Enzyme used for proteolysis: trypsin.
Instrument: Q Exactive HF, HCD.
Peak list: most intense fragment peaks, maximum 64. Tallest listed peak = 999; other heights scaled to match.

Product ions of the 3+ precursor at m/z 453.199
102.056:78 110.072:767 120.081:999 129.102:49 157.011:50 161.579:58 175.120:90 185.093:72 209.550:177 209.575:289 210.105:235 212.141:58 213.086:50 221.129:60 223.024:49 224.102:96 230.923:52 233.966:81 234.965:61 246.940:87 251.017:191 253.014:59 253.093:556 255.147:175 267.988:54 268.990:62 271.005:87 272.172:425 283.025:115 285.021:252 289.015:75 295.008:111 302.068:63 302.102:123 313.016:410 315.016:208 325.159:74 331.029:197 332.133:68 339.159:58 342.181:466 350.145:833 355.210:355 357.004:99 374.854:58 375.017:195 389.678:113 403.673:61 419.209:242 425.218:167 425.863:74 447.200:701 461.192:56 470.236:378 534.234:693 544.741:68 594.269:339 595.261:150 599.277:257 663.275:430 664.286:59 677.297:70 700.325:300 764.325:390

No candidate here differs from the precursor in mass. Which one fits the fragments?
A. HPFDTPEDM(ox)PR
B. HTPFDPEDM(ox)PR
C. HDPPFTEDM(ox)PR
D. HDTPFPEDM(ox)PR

C, which is HDPPFTEDM(ox)PR. In terms of matched b and y ions, the counts are 6 for A, 6 for B, 12 for C and 7 for D.

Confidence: 99%
Peak assignments: 120.08 -> F immonium | 350.15 -> b3+ | 110.07 -> H immonium | 447.20 -> b4+ | 534.23 -> y4+ | 253.09 -> b2+ | 342.18 -> internal-PPF | 663.28 -> y5+ | 272.17 -> y2+ | 764.33 -> y6+ | 470.24 -> y4-CH4SO+ | 355.21 -> y3-CH4SO+ | 594.27 -> b5+ | 700.33 -> y6-CH4SO+ | 599.28 -> y5-CH4SO+ | 419.21 -> y3+ | 210.11 -> y3++ | 255.15 -> y2-NH3+ | 224.10 -> b4++ | 175.12 -> y1+ | 102.06 -> E immonium | 185.09 -> internal-DP-CO | 677.30 -> b6-H2O+ | 332.13 -> b3-H2O+ | 544.74 -> y9-NH3++ | 403.67 -> b7-H2O++ | 339.16 -> b6-H2O++ | 461.19 -> b8-H2O++ | 213.09 -> internal-DP